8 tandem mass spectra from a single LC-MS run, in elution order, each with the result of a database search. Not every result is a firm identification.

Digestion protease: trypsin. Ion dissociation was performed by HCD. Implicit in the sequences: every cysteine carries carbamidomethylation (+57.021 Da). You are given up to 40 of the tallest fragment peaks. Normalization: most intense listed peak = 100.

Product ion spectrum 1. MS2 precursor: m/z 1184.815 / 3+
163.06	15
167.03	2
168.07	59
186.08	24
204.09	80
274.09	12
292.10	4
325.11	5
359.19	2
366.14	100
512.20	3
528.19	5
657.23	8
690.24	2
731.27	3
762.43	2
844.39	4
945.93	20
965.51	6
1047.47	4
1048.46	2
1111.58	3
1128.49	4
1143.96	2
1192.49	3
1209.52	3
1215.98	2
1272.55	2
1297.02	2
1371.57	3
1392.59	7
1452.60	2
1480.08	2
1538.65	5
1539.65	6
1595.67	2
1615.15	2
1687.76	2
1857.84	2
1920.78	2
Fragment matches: no ion series assigned
Sequence: not identified

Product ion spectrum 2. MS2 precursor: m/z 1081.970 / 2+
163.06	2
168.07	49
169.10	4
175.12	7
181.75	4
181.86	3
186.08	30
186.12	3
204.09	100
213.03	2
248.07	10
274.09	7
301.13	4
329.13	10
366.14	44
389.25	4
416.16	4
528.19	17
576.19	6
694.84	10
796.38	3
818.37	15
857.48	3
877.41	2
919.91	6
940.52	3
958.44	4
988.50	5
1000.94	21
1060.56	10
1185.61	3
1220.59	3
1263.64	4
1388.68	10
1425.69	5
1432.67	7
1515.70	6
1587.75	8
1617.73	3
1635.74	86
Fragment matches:
* 175.12 = y1 +R
* 389.25 = y3 +TI
* 857.48 = y8
* 1185.61 = y11 +PAC
* 248.07 = b2 +SC
* 416.16 = b4 +PA
* 576.19 = b5 +C
* 168.07 = HexNAc-2H2O
* 186.08 = HexNAc-H2O
* 204.09 = HexNAc
* 366.14 = HexHexNAc
* 528.19 = Hex2HexNAc
* 818.37 = Y1++
* 919.91 = Y2++
* 1000.94 = Y3++
* 1432.67 = Y0
* 1635.74 = Y1
* 169.10 = internal PA
* 329.13 = internal CPA
Sequence: SCPACPGSNITIR, glycosylated (about 730 Da of glycan, composition uncertain)
Posterior probability: 90%

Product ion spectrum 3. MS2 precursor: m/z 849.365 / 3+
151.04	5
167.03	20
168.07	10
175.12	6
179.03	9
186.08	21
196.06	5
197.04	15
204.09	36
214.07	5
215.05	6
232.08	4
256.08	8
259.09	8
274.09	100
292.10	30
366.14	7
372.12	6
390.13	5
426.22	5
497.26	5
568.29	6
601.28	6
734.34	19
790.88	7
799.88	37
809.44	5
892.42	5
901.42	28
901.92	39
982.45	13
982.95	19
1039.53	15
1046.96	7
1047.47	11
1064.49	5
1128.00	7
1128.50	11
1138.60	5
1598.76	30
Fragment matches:
* 175.12 = y1 +R
* 426.22 = y4 +GGH
* 497.26 = y5 +A
* 568.29 = y6 +A
* 809.44 = y8 +QL
* 1039.53 = y10 +TE
* 1138.60 = y11 +V
* 259.09 = b2 +EE
* 390.13 = b3 +M
* 372.12 = b3-H2O
* 168.07 = HexNAc-2H2O
* 186.08 = HexNAc-H2O
* 204.09 = HexNAc
* 274.09 = NeuAc-H2O
* 292.10 = NeuAc
* 366.14 = HexHexNAc
* 601.28 = Y1+++
* 799.88 = Y0++
* 901.42 = Y1++
* 1598.76 = Y0
* 901.92 = Y1++ iso1
Sequence: EEMAVT(+947.32)EQLAAGGHR
Posterior probability: 90%

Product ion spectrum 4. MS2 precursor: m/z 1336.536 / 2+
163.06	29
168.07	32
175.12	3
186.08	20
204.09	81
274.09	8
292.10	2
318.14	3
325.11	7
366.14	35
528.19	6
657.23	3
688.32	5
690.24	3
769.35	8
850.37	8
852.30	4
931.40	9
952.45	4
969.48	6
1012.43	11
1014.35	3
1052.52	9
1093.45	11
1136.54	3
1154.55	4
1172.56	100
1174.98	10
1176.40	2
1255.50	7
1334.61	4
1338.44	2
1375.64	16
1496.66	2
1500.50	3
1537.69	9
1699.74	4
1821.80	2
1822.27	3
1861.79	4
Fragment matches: no ion series assigned
Sequence: no peptide assigned

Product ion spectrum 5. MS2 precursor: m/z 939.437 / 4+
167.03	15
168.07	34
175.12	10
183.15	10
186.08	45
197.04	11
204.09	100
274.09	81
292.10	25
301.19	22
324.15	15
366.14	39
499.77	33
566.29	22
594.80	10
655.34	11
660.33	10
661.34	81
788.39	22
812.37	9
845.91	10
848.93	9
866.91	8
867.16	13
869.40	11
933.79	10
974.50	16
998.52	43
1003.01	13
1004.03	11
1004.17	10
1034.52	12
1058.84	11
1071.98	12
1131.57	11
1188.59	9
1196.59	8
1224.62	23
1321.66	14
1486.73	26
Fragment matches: no ion series assigned
Sequence: unknown

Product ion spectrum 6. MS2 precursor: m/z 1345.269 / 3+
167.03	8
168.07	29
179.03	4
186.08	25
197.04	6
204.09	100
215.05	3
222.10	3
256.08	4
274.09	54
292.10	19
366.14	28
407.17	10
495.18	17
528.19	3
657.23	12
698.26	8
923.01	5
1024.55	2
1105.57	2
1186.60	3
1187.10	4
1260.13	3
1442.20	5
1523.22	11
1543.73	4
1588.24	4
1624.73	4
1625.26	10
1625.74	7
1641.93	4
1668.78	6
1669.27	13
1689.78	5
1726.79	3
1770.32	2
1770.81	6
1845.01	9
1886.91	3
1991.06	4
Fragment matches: no ion series assigned
Sequence: not identified

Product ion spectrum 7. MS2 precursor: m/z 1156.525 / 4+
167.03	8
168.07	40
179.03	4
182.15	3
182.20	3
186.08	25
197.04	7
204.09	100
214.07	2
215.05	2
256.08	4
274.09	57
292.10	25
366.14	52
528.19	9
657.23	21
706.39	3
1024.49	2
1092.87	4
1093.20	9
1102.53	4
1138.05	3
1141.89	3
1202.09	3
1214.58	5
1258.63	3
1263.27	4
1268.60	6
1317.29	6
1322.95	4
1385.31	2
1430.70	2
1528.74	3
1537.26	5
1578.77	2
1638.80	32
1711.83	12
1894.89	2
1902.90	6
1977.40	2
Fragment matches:
* 706.39 = y6
* 1024.49 = y18++
* 1102.53 = y20++ +GV
* 1138.05 = y21++ +A
* 1202.09 = y22++ +Q
* 1258.63 = y23++ +L
* 1430.70 = y26++ +GTW
* 168.07 = HexNAc-2H2O
* 186.08 = HexNAc-H2O
* 204.09 = HexNAc
* 366.14 = HexHexNAc
* 528.19 = Hex2HexNAc
* 1092.87 = Y1+++
* 1214.58 = Y3+++
* 1268.60 = Y4+++
* 1537.26 = Y0++
* 1638.80 = Y1++
* 1711.83 = Y1+Fuc++
* 1093.20 = Y1+++ iso1
Sequence: VNGTWLQAGVVSWGEGCAQPNRPGIYTR, glycosylated (about 1550 Da of glycan, composition uncertain)
Posterior probability: 90%

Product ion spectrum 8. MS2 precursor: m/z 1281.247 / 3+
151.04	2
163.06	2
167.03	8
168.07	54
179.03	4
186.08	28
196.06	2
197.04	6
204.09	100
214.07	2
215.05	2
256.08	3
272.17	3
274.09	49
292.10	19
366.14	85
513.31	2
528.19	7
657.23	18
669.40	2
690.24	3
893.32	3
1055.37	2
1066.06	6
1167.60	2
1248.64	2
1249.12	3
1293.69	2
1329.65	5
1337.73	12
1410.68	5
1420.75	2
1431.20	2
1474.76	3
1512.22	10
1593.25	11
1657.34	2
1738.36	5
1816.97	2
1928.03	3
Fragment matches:
* 272.17 = y2 +PR
* 513.31 = y4 +QL
* 669.40 = y6 +GV
* 1337.73 = y12
* 168.07 = HexNAc-2H2O
* 186.08 = HexNAc-H2O
* 204.09 = HexNAc
* 274.09 = NeuAc-H2O
* 292.10 = NeuAc
* 366.14 = HexHexNAc
* 528.19 = Hex2HexNAc
* 657.23 = HexHexNAcNeuAc
* 1066.06 = Y1++
* 1167.60 = Y2++
* 1248.64 = Y3++
* 1329.65 = Y4++
* 1410.68 = Y5++
* 1928.03 = Y0
Sequence: LNYSLPTGQWVGVQLPR with an N-glycan of about 1914 Da, composition not settled
Posterior probability: 90%